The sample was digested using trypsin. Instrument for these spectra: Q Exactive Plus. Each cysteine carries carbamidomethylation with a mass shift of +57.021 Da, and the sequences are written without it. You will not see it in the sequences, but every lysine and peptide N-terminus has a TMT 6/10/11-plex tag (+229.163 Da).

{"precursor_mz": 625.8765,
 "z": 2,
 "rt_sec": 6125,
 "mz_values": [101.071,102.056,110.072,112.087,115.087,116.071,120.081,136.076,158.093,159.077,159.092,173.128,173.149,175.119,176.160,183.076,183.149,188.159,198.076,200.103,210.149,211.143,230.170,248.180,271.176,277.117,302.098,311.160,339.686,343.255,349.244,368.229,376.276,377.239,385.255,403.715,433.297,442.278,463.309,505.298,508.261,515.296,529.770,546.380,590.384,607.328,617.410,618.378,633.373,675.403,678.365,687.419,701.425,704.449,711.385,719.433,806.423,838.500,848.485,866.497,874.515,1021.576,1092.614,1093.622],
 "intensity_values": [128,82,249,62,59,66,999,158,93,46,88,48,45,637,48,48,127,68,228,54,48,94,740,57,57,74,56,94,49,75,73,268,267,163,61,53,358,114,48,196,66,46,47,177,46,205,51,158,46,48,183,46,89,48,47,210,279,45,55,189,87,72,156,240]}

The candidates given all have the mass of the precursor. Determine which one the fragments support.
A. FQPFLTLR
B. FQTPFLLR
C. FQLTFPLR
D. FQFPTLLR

(C)
b and y ions that find a matching peak: 4 for A, 4 for B, 9 for C and 4 for D.

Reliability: very high, 99%
Annotation: 120.081 is imm. F; 230.170 is whole tag; 175.119 is y(1); 368.229 is y(3)-NH3; 719.433 is b(4); 505.298 is b(2); 866.497 is b(5); 377.239 is b(1); 618.378 is b(3); 101.071 is imm. Q; 158.093 is y(1)-NH3; 701.425 is b(4)-H2O; 874.515 is y(7); 349.244 is a(1); 112.087 is imm. R-NH3; 385.255 is y(3); 271.176 is y(2)-NH3; 848.485 is b(5)-H2O; 590.384 is a(3); 515.296 is y(4)-NH3; 633.373 is y(5); 838.500 is a(5)